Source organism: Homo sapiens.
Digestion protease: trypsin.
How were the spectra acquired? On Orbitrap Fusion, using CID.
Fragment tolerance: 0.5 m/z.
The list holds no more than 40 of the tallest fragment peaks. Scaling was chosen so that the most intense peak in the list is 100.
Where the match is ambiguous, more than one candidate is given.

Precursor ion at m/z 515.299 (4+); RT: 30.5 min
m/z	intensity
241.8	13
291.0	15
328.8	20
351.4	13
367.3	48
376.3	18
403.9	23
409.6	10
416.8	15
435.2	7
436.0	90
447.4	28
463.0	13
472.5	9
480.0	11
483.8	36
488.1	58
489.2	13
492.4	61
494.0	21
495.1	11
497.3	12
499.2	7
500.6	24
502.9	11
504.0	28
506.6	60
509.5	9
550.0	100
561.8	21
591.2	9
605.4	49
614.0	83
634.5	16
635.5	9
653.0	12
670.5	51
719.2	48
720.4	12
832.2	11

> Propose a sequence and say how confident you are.
1) (tmt)-NC(cam)SQLQDLHK(tmt)K(tmt) (99%)

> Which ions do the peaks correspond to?
367.3,y2^2 or y5^3
376.3,y1
409.6,y6^3
416.8,b5^2
436.0,y3^2
447.4,y7^3
492.4,y4^2
504.0,b2
550.0,y5^2
561.8,b10^3
591.2,b3
614.0,y6^2
670.5,y7^2
719.2,b4
720.4,b4 13C
832.2,b5

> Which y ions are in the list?
y1, y3, y4, y5, y6 and y7.

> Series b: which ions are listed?
b2, b3, b4, b5 and b10.